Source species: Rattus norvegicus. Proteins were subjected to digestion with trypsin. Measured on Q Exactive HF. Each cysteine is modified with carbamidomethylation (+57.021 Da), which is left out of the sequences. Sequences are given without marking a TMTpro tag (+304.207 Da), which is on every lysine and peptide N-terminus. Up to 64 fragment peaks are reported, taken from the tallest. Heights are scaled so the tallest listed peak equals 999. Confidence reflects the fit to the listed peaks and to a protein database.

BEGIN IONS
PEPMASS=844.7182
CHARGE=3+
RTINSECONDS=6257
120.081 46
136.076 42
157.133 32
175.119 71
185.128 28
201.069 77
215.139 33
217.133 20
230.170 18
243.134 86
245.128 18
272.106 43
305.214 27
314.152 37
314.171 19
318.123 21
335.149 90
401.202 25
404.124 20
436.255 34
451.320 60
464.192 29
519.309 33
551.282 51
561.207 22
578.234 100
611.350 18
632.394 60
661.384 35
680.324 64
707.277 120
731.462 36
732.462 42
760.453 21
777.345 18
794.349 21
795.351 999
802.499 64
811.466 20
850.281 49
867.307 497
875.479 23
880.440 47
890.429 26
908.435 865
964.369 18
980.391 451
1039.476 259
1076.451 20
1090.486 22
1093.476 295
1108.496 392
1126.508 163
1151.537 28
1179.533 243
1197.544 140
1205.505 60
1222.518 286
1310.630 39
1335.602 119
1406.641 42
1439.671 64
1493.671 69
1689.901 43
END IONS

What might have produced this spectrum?
MDEDIMSALEILCENECR
Confidence: 99%

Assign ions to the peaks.
internal AL-CO = 157.13 | y1+ = 175.12 | internal AL = 185.13 | internal LE-CO = 215.14 | internal LE = 243.13 | tag ion = 305.21 | internal ALE = 314.17 | y2-NH3+ = 318.12 | y2+ = 335.15 | internal SALE = 401.20 | internal CEN = 404.12 | b1+ = 436.26 | y3+ = 464.19 | b2+ = 551.28 | y4-NH3+ = 561.21 | y4+ = 578.23 | b3+ = 680.32 | y5+ = 707.28 | b4-H2O+ = 777.35 | b4+ = 795.35 | y6-NH3+ = 850.28 | y6+ = 867.31 | a5+ = 880.44 | b5-H2O+ = 890.43 | b5+ = 908.44 | y7+ = 980.39 | b6+ = 1039.48 | y8-NH3+ = 1076.45 | y8+ = 1093.48 | b7-H2O+ = 1108.50 | b7+ = 1126.51 | b8-H2O+ = 1179.53 | b8+ = 1197.54 | y9+ = 1222.52 | b9+ = 1310.63 | y10+ = 1335.60 | y11+ = 1406.64 | b10+ = 1439.67 | y12+ = 1493.67

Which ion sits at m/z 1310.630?
m/z 1310.630 corresponds to b9+, i.e. the first 9 residues (MDEDIMSAL), charge 1+.

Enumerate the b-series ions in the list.
b1, b2, b3, b4, b5, b6, b7, b8, b9 and b10.

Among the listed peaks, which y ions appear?
y1, y2, y3, y4, y5, y6, y7, y8, y9, y10, y11 and y12.